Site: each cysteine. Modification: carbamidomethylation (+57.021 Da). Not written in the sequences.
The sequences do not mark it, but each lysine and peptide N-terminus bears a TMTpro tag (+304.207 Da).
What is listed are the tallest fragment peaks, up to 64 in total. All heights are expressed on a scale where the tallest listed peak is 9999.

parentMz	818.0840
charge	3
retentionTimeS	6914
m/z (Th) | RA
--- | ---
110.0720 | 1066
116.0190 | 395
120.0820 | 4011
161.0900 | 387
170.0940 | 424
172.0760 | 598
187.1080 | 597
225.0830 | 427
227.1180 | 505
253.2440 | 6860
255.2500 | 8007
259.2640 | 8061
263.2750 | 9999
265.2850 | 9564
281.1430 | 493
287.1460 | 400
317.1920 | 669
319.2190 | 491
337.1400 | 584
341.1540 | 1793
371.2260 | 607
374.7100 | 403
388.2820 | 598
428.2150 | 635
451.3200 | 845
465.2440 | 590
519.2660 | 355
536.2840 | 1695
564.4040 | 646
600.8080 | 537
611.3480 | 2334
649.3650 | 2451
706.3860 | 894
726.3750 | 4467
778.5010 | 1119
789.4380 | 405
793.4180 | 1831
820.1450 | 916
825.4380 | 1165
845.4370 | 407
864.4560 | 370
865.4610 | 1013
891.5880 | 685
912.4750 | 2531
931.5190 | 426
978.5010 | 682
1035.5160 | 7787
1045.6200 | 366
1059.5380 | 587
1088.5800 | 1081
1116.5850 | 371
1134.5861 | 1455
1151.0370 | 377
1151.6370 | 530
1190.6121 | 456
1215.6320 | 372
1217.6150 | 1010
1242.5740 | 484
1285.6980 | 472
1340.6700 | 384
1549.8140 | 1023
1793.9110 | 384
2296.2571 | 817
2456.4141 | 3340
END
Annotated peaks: y1 (451.3200), y2 (611.3480), y3 (726.3750), y4 (825.4380), y5 (912.4750), y6 (1059.5380), y8 (1217.6150), b1 (465.2440), b2 (536.2840), b3 (649.3650), b4 (706.3860), b5 (793.4180), b6 (864.4560), b7 (978.5010), b8 (1035.5160), b9 (1134.5861), b9-18 (1116.5850), F immonium (120.0820)
Proposed peptides:
  CALGSANGVTSAFSVDCK (high, 99%)
Calculated monoisotopic mass: 2451.2383 Da | Error: -3.3 ppm | Explained intensity: 33% | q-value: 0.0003 | Measured neutral mass: 2451.230 Da | Peptide ends: one end was not made by the enzyme | Residues whose order the peaks leave open: S11-A12

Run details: In terms of species, the sample is from Cricetulus griseus. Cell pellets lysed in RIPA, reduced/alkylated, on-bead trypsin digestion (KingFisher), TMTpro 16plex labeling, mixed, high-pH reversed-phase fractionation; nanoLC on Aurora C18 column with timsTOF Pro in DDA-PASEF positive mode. Conditions of this sample: run type: fraction series; strain: CHO-K1 GS; material: cells; extract: tryptic peptides, high pH reversed-phase fraction; fraction: fraction 3. The proteins were cleaved with trypsin. Instrument = timsTOF Pro.